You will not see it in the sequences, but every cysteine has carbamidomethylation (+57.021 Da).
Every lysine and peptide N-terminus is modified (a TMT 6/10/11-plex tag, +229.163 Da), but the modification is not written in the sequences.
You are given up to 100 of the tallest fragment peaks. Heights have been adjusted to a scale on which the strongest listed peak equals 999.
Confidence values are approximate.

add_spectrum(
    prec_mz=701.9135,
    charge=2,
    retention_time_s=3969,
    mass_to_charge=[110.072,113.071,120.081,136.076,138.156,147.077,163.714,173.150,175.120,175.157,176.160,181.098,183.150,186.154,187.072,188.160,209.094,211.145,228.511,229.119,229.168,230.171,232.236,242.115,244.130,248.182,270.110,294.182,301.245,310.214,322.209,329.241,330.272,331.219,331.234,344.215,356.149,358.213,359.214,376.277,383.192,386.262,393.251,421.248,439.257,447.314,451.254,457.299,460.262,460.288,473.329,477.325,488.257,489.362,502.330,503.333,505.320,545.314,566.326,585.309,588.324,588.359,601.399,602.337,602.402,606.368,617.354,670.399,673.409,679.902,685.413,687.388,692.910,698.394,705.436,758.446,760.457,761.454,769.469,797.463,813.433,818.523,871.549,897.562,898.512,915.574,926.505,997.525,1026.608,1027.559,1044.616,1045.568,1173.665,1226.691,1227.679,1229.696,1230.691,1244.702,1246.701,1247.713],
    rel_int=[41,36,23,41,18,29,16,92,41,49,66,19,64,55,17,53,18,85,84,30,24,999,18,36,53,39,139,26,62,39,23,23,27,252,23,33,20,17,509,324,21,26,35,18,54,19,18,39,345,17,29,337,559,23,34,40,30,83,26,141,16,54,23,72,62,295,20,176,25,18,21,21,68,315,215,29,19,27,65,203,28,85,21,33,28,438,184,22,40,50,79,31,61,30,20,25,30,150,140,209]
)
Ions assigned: 183.150 -> int(PI-CO), 211.145 -> int(PI), 229.119 -> int(VE), 230.171 -> cleaved tag, 310.214 -> int(PIV), 331.219 -> a1, 344.215 -> y4-H2O(2+), 359.214 -> b1, 376.277 -> y1, 439.257 -> int(EPIV), 460.262 -> a2, 477.325 -> y2, 488.257 -> b2, 585.309 -> b3, 588.359 -> y3-H2O, 606.368 -> y3, 670.399 -> a4, 692.910 -> precursor-H2O(2+), 698.394 -> b4, 705.436 -> y4, 769.469 -> a5, 797.463 -> b5, 818.523 -> y5, 897.562 -> y6-H2O, 898.512 -> a6, 915.574 -> y6, 926.505 -> b6, 1026.608 -> y7-H2O, 1027.559 -> b7, 1044.616 -> y7
Match: EEPIVETK
Reliability: almost certain, 99%
Other candidates: -
Modified residues: only the fixed ones
Formula: C57[13C]8H109N11[15N]2O20
Calculated mass: 1401.8121 Da
Precursor mass error: +0.3 ppm
Explained intensity: 68%
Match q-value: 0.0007
Organism: Saccharomyces cerevisiae
Precursor neutral mass: 1401.812 Da
Peptide ends: one end was not made by the enzyme

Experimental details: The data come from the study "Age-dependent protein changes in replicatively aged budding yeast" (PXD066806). Material from Saccharomyces cerevisiae was analysed. Experimental condition: strain: BY4743 (diploid); material: isolated nuclei. Digestion: trypsin. The experiment used Q Exactive as its mass spectrometer.